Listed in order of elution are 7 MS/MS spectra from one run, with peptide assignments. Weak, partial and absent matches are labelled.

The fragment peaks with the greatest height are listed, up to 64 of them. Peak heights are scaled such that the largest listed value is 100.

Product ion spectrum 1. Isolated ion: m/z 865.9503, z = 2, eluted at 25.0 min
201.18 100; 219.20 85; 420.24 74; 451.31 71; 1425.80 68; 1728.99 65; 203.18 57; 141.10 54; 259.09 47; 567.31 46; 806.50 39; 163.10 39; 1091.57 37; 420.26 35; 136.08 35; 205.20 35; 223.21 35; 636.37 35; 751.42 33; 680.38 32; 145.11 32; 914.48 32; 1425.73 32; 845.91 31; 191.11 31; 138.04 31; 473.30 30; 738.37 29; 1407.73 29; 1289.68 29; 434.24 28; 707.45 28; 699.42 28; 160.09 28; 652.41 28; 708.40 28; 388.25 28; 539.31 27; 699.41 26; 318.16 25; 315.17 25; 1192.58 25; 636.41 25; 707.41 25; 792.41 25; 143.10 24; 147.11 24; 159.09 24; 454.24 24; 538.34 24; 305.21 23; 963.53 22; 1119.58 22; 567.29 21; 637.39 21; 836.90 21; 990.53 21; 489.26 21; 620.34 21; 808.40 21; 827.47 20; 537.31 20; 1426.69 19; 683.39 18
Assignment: [+304.2054]-DFIAYYDSK[+304.2054] with an M+1 precursor [99%]
Molecular formula: C67[13C]14H120N16[15N]2O23
Peaks accounted for:
- y1, 451.31
- y2, 538.34
- b1, 420.24
- b2, 567.31
- b3, 680.38
- b4, 751.42
- b5, 914.48
- b7, 1192.58
- a2, 539.31
- a3, 652.41
- intact tag, 305.21

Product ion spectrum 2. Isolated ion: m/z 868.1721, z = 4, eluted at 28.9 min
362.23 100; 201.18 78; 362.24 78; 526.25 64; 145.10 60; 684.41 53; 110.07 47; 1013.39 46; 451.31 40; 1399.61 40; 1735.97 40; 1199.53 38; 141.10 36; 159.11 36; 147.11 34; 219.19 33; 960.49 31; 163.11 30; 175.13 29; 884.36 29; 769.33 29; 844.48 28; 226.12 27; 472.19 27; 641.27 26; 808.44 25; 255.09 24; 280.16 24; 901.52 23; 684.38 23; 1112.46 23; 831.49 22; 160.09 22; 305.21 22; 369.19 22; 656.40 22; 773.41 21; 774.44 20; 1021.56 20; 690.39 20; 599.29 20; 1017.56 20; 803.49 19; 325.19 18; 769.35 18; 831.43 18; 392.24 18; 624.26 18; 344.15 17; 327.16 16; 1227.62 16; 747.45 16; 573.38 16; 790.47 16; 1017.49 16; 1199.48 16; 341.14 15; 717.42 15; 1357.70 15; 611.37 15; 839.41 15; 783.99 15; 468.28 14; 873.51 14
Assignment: [+304.2054]-GPPQFEGPGADAK[+304.2054]PISLSVEDQDYMGR [99%]
Molecular formula: C138[13C]14H237N39[15N]2O49S
Taxon: Arachis hypogaea
Peaks accounted for:
- y4, 526.25
- y5, 641.27
- y6, 769.33
- y7, 884.36
- y8, 1013.39
- y9, 1112.46
- y10, 1199.48
- y12, 1399.61
- y15²⁺, 1021.56
- b1, 362.23
- b4, 684.41
- b5, 831.49
- b6, 960.49
- b7, 1017.56
- b11, 1357.70
- y5-NH3, 624.26
- a4, 656.40
- int(PGA), 226.12
- int(EGPG), 341.14
- int(VEDQ), 472.19
- int(PPQFE), 599.29
- int(PGADAK[+304.2054]), 844.48
- intact tag, 305.21

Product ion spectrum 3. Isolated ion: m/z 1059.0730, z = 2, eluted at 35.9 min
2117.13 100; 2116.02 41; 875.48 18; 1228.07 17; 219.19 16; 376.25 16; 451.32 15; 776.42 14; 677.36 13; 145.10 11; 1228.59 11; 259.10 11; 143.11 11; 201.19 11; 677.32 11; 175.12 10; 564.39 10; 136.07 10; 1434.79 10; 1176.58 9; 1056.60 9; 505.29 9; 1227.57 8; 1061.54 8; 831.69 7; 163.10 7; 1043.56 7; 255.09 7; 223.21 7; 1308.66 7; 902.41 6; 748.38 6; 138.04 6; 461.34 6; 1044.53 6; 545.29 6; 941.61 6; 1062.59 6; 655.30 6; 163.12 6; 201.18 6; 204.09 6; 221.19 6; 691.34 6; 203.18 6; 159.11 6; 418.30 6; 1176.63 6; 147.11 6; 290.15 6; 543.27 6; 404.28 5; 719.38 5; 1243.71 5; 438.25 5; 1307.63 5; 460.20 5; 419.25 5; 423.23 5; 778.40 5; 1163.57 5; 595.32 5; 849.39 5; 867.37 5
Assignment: [+304.2054]-AEGDVVSVN[+0.9840]MVFLK[+304.2054] [98%]
Molecular formula: C81[13C]14H157N21[15N]2O28S
Peaks accounted for:
- y1, 451.32
- y2, 564.39
- y5, 941.61
- y6, 1056.60
- b1, 376.25
- b2, 505.29
- b4, 677.36
- b5, 776.42
- b6, 875.48
- b8, 1061.54
- b9, 1176.63
- b10, 1307.63
- b8-H2O, 1043.56
- b10+i, 1308.66

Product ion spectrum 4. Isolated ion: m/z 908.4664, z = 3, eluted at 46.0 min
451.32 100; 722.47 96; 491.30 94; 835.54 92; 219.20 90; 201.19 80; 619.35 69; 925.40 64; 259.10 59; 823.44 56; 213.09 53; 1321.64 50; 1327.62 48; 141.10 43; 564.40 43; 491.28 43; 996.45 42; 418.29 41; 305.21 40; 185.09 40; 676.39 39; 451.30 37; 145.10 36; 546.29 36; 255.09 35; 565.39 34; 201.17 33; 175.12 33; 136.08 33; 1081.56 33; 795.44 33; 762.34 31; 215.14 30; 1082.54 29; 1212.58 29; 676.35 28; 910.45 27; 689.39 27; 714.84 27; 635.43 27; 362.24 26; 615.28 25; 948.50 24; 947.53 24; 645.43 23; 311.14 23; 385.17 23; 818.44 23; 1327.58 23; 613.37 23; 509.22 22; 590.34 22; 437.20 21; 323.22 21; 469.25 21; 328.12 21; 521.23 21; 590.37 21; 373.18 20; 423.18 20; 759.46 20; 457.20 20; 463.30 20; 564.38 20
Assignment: [+304.2054]-WQGFSGNMDTSGTTILSAIK[+304.2054] with an M+1 precursor [95%]
Molecular formula: C106[13C]14H192N30[15N]2O37S
Peaks accounted for:
- y1, 451.32
- y2, 564.40
- y3, 635.43
- y4, 722.47
- y5, 835.54
- y5²⁺, 418.29
- b1, 491.30
- b2, 619.35
- b3, 676.39
- b4, 823.44
- b5, 910.45
- b7, 1081.56
- b8, 1212.58
- b9, 1327.62
- a1, 463.30
- a4, 795.44
- intact tag, 305.21

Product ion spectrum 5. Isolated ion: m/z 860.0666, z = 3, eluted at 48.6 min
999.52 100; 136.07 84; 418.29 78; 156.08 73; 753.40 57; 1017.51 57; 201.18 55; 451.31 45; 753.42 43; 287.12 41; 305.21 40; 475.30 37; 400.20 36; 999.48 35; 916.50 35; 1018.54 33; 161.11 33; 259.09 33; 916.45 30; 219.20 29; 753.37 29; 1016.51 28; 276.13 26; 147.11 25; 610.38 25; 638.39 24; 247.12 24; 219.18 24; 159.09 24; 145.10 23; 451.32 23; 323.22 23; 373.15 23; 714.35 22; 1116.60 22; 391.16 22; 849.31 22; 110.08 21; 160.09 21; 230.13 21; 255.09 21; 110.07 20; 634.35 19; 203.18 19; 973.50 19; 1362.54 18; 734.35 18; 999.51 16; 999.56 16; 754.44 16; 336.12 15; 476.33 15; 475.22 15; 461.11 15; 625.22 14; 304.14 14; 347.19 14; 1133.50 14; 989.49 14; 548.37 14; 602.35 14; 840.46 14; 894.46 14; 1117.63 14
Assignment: [+304.2054]-LGYDYTVVNN[+0.9840]DDDFQLLMH with an M+1 precursor [50%]; else [+304.2054]-LGYDYTVVN[+0.9840]NDDDFQLLMH with an M+1 precursor [25%]; else [+304.2054]-LGYDYTVVNNDDDFQLLMH with an M+2 precursor [15%]
A deamidated peptide is hard to tell from a heavier isotope of the unmodified one.
Taxon: Arachis hypogaea
Peaks accounted for (best match):
- y1, 156.08
- y2, 287.12
- y3, 400.20
- y9, 1133.50
- y11, 1362.54
- b1, 418.29
- b2, 475.30
- b3, 638.39
- b4, 753.42
- b5, 916.45
- b6, 1017.51
- b7, 1116.60
- b6-H2O, 999.51
- a3, 610.38
- int(GYD), 336.12
- int(DFQ), 391.16
- int(N[+0.9840]DDD), 461.11
- imm H, 110.07
- imm Y, 136.07
- intact tag, 305.21

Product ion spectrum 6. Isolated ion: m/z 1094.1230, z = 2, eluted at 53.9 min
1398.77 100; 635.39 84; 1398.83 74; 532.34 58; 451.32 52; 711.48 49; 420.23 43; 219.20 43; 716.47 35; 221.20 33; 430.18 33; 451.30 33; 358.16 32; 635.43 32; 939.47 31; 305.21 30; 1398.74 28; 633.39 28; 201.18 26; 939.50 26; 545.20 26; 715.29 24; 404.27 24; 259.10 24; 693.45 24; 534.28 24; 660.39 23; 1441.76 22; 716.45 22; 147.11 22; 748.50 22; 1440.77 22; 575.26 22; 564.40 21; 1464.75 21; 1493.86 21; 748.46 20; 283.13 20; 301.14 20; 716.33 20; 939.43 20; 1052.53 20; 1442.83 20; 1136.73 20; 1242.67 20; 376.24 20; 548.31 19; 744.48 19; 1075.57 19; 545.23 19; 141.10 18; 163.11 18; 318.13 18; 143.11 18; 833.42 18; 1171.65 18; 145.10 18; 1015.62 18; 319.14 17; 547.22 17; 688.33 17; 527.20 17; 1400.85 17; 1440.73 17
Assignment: [+304.2054]-AGVVLSLASIYDLEK[+304.2054] with an M+1 precursor [99%]
Molecular formula: C86[13C]14H168N22[15N]2O29
Peaks accounted for:
- y1, 451.32
- y3, 693.45
- y7, 1171.65
- y8, 1242.67
- y10, 1442.83
- b1, 376.24
- b3, 532.34
- b5, 744.48
- b8, 1015.62
- b12, 1493.86
- intact tag, 305.21

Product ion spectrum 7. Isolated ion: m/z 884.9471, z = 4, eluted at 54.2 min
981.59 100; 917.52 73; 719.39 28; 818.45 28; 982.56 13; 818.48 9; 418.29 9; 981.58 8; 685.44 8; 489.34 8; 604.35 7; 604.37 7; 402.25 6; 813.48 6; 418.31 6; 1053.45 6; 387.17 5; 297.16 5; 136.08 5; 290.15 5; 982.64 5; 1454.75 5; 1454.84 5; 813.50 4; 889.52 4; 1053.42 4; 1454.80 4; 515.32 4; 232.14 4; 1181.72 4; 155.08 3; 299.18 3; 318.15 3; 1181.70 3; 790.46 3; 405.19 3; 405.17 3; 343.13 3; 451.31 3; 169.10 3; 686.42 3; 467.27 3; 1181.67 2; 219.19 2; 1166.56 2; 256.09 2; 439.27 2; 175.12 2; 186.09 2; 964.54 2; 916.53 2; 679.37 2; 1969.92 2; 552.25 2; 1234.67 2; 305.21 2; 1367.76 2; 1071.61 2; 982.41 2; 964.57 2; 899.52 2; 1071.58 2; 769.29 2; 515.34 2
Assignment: [+304.2054]-LAN[+0.9840]DVVPGYSFGC[+57.0215]VNAISGESIPAQGLLGLGR [99%]
Molecular formula: C149[13C]7H250N41[15N]O49S
Taxon: Arachis hypogaea
Peaks accounted for:
- y1, 175.12
- y2, 232.14
- y4, 402.25
- y5, 515.32
- y7, 685.44
- y8, 813.50
- y10, 981.59
- y12, 1181.70
- y14, 1367.76
- y15, 1454.80
- b1, 418.29
- b2, 489.34
- b3, 604.37
- b4, 719.39
- b5, 818.45
- b6, 917.52
- b8, 1071.61
- b9, 1234.67
- b16, 1969.92
- y10-NH3, 964.57
- b6-H2O, 899.52
- a5, 790.46
- a6, 889.52
- int(PG), 155.08
- int(PA), 169.10
- int(NA), 186.09
- int(PAQ), 297.16
- int(NAI), 299.18
- int(PGY), 318.15
- int(PAQGL), 467.27
- int(PGYSF), 552.25
- imm Y, 136.08
- intact tag, 305.21

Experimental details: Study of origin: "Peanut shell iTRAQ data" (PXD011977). The sample was prepared from Arachis hypogaea. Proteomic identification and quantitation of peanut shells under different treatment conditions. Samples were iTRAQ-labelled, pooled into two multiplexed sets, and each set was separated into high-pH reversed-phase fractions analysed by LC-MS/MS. Experimental condition: run type: fraction series; material: shell; extract: high-pH reversed-phase peptide fraction; itraq channels: mixed treatment conditions. Cleaved with trypsin. Acquisition was done on TripleTOF 5600.